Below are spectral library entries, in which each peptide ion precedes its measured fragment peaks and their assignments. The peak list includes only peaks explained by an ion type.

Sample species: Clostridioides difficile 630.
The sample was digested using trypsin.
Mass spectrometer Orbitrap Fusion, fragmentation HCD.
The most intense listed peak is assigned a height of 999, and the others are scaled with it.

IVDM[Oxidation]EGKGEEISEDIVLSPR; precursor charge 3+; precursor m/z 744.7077
185.165 [695] a2
213.161 [271] b2
272.172 [165] y2
328.187 [160] b3
332.109 [216] int(SED)
359.206 [397] y3
472.288 [752] y4
571.356 [999] y5
684.445 [432] y6
799.468 [415] y7
928.510 [245] y8
1015.539 [553] y9
1104.494 [217] b10
Chance of being right: 0.99

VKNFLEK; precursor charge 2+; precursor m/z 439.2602
147.113 [551] y1
228.169 [127] b2
234.124 [430] int(NF-CO)
258.144 [452] y2-H2O
261.160 [76] int(FL)
262.117 [650] int(NF)
276.154 [515] y2
342.210 [109] b3
375.204 [517] int(NFL)
381.212 [218] y6-NH3^2+
389.242 [340] y3
389.727 [237] y6^2+
536.305 [209] y4
632.342 [125] y5-H2O
633.328 [198] y5-NH3
650.353 [999] y5
761.414 [91] y6-NH3
778.449 [442] y6
Chance of being right: 0.99

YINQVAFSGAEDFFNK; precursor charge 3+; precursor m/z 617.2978
147.113 [358] y1
249.161 [999] a2
261.157 [781] y2
277.153 [285] b2
342.181 [410] int(NQV)
408.227 [781] y3
413.216 [349] int(NQVA)
519.262 [577] b4
555.291 [669] y4
670.320 [741] y5
799.369 [644] y6
927.433 [835] y8
1014.457 [646] y9
Chance of being right: 0.99

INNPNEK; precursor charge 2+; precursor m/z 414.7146
147.112 [694] y1
228.133 [242] b2
258.144 [262] y2-H2O
276.155 [271] y2
341.145 [469] int(PNE)
390.199 [241] y3
469.237 [188] y4-H2O
487.248 [999] y4
601.297 [208] y5
715.337 [313] y6
Chance of being right: 0.99

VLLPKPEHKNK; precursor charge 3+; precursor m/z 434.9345
147.113 [295] y1
185.165 [764] a2
213.160 [555] b2
261.155 [118] y2
364.160 [130] int(PEH)
376.706 [164] y6^2+
489.280 [288] y8^2+
492.258 [347] int(KPEH)
526.311 [185] y4
734.402 [135] y6-H2O
752.404 [999] y6
880.497 [194] y7
977.556 [220] y8
Chance of being right: 0.99